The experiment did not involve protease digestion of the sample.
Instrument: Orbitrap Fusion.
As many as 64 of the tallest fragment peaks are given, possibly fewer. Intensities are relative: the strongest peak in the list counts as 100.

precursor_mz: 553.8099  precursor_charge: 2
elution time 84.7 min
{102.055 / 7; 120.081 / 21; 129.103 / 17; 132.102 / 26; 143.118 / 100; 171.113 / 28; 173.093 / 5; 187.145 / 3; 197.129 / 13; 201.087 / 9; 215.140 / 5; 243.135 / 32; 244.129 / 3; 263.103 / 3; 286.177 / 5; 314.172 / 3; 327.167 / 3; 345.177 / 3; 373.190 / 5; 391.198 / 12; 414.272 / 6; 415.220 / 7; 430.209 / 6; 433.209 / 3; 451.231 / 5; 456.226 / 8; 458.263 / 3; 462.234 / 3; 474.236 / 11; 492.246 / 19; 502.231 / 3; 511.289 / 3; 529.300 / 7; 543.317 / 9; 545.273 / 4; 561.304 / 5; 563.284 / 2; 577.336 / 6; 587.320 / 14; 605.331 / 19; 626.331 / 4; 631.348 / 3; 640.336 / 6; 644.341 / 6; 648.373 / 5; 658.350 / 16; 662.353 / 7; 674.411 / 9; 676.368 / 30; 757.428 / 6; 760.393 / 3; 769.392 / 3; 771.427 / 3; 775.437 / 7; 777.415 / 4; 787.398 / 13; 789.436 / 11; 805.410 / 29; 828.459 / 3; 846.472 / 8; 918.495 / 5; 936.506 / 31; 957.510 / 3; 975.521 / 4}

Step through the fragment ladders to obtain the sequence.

The precursor at m/z 553.8099 with charge 2+ has a neutral mass of 1105.605 Da.

y series, C-terminal end first, starting from the mass of water plus a proton (19.018):
y1 132.102: +113.084 = L/I
y ion 674.411: +542.309 = a gap, not read here
y ion 789.436: +115.025 = D
y ion 936.506: +147.070 = F
MH+ exceeds the last y ion by 170.11, corresponding to a gap (could be A + V, or G + L/I, in either order)

b series from the N-terminal end, starting value H+ (1.007):
b2 171.113: +170.106 = a gap (could be A + V, or G + L/I, in either order)
b4 433.209: +262.096 = a gap (could be D + F, or M + M, in either order)
b5 561.304: +128.095 = K
b6 662.353: +101.049 = T
b7 775.437: +113.084 = L/I
b8 846.472: +71.035 = A
b9 975.521: +129.049 = E
The last b ion falls 113.08 short of MH+ minus water, which corresponds to L/I

Partial sequence: {170.106}FDKTLAEL. L = Leu or Ile.

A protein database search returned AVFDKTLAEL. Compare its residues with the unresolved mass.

The gap of 170.106 is AV, calculated 170.106.
Peptide mass: 1105.602 Da (calculated).

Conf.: 99%
Identified fragments: 132.102 -> y1+, 674.411 -> y6+, 789.436 -> y7+, 936.506 -> y8+, 171.113 -> b2+, 433.209 -> b4+, 561.304 -> b5+, 662.353 -> b6+, 775.437 -> b7+, 846.472 -> b8+, 975.521 -> b9+, 243.135 -> y2-H2O+, 314.172 -> y3-H2O+, 771.427 -> y7-H2O+, 918.495 -> y8-H2O+, 644.341 -> b6-H2O+, 757.428 -> b7-H2O+, 828.459 -> b8-H2O+, 957.510 -> b9-H2O+, 143.118 -> a2+, 173.093 -> int AE-CO, 187.145 -> int TL-CO, 197.129 -> int TL-H2O, 201.087 -> int AE, 215.140 -> int TL, 244.129 -> int DK, 263.103 -> int FD, 286.177 -> int TLA, 327.167 -> int DKT-H2O, 345.177 -> int DKT, 391.198 -> int FDK, 414.272 -> int KTLA, 415.220 -> int TLAE, 458.263 -> int DKTL, 492.246 -> int FDKT, 102.055 -> Imm-E, 120.081 -> Imm-F